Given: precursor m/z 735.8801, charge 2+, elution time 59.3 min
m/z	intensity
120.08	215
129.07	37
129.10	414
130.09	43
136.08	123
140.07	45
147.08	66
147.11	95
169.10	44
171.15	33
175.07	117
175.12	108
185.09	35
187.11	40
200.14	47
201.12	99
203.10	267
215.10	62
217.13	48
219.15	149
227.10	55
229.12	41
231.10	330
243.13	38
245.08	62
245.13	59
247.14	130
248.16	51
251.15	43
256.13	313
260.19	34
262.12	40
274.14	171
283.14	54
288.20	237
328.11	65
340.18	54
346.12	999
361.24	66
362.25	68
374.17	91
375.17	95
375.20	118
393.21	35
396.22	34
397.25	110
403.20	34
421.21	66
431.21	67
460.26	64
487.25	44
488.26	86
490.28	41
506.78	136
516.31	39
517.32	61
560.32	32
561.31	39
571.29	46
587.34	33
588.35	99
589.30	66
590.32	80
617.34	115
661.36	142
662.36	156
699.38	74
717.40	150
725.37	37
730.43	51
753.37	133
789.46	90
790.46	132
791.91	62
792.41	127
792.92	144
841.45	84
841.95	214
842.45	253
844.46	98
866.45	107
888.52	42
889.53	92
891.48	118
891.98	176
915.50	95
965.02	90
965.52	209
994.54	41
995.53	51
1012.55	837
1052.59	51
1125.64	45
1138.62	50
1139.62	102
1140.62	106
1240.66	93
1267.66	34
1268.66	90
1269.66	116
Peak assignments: 147.11: y1 +K, 260.19: y2 +L, 397.25: y3 +H, 560.32: y4 +Y, 617.34: y5 +G, 730.43: y6 +L, 844.46: y7 +N, 915.50: y8 +A, 1012.55: y9 +P, 506.78: y9++, 1125.64: y10 +L, 1240.66: y11 +D, 231.10: b2 +TE, 346.12: b3 +D, 129.10: y1-H2O, 130.09: y1-NH3, 995.53: y9-NH3, 328.11: b3-H2O, 203.10: a2, 283.14: int. PAN, 396.22: int. LPAN, 136.08: immonium Y
Proposed peptides:
1. TEDLPANLGYHLK (prob. 0.99)
Mods: none | Calculated monoisotopic mass: 1469.7514 Da | Precursor error: -3.9 ppm | Intensity explained: 37% | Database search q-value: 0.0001 | Protein: AMP deaminase 1 (Ampd1, Q3V1D3) | Species: Mus musculus | Measured neutral mass: 1469.746 Da | Residues whose order the peaks leave open: T1-E2

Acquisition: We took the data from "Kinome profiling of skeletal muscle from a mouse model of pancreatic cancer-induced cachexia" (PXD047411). Species of origin: Mus musculus. Recorded for this sample: strain: C57BL/6J; material: quadriceps muscle; extract: multiplexed kinase inhibitor bead enrichment. Proteins were digested with trypsin. The measurements used Q Exactive HF as the mass spectrometer and HCD for fragmentation.